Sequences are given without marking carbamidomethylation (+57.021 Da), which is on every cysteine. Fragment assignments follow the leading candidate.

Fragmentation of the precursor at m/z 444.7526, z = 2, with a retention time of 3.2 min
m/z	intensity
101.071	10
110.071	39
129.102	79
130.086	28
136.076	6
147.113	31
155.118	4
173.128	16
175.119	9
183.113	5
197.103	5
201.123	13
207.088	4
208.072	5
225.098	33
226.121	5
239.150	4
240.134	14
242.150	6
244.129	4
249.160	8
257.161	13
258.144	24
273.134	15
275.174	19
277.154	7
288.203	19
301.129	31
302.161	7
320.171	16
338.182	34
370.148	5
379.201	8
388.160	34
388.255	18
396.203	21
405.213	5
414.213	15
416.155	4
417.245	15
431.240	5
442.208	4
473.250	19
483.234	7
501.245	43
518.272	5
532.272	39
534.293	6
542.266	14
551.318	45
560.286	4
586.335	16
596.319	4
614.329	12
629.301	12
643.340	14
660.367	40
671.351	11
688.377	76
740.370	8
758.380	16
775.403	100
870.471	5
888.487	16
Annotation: 101.071 is imm Q, 110.071 is imm H, 129.102 is y1-H2O, 130.086 is y1-NH3, 136.076 is imm Y, 147.113 is y1, 173.128 is a2, 183.113 is b2-H2O, 197.103 is int SH-CO, 201.123 is b2, 207.088 is int SH-H2O, 225.098 is int SH, 242.150 is int LQ, 249.160 is int YL-CO, 257.161 is y2-H2O, 258.144 is y2-NH3, 273.134 is int HY-CO, 275.174 is y2, 277.154 is int YL, 301.129 is int HY, 320.171 is b3-H2O, 338.182 is b3, 370.148 is int SHY-H2O, 379.201 is y6-H2O 2+, 388.160 is int SHY, 388.255 is y3, 405.213 is int YLQ, 414.213 is int HYL, 473.250 is a4, 483.234 is b4-H2O, 501.245 is b4, 534.293 is y4-NH3, 551.318 is y4, 586.335 is a5, 596.319 is b5-H2O, 614.329 is b5, 671.351 is y5-NH3, 688.377 is y5, 758.380 is y6-NH3, 775.403 is y6, 888.487 is parent
ID: LSHYLQK (99%)
Calculated monoisotopic mass: 887.4865 Da; Precursor error: +4.7 ppm; Matched intensity: 77%; Backbone bonds with an ion: 6 of 6; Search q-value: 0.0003

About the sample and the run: Enzyme used for proteolysis: trypsin. MS used: Orbitrap Fusion Lumos.